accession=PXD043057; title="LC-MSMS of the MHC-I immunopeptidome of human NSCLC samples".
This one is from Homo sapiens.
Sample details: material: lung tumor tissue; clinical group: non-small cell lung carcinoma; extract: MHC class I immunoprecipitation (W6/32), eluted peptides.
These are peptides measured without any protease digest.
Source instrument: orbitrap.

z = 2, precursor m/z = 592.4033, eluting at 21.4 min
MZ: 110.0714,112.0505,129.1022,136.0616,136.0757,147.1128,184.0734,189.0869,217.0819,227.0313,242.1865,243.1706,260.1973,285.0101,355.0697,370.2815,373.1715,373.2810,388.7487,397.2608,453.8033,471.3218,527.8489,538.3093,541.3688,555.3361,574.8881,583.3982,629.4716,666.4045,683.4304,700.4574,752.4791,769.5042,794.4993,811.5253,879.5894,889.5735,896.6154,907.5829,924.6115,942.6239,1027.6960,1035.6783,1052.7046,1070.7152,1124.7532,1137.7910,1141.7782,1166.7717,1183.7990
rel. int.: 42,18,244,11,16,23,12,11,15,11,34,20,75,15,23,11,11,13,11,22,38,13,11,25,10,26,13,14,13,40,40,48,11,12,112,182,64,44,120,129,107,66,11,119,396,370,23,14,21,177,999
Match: RRLEKKLKI
Assignment confidence: 99%
PTMs: none
Elemental formula: C53H102N18O12
Calculated monoisotopic mass: 1182.7925 Da
Explained intensity: 65%
Bonds covered: 6 of 8
From protein: SUZ RNA-binding domain-containing (SZRD1, Q7Z422)
Order taken from the database: R2-E4
Peak assignments:
- 242.19: y2-H2O
- 243.17: y2-NH3
- 260.20: y2
- 370.28: internal KKL
- 373.28: y3
- 397.26: b6-H2O^2
- 453.80: b7-H2O^2
- 538.31: b4-NH3
- 555.34: b4
- 583.40: parent-H2O^2
- 629.47: y5
- 666.40: b5-NH3
- 683.43: b5
- 794.50: b6-NH3
- 811.53: b6
- 896.62: a7
- 907.58: b7-NH3
- 924.61: b7
- 1027.70: y8
- 1035.68: b8-NH3
- 1052.70: b8
- 1183.80: parent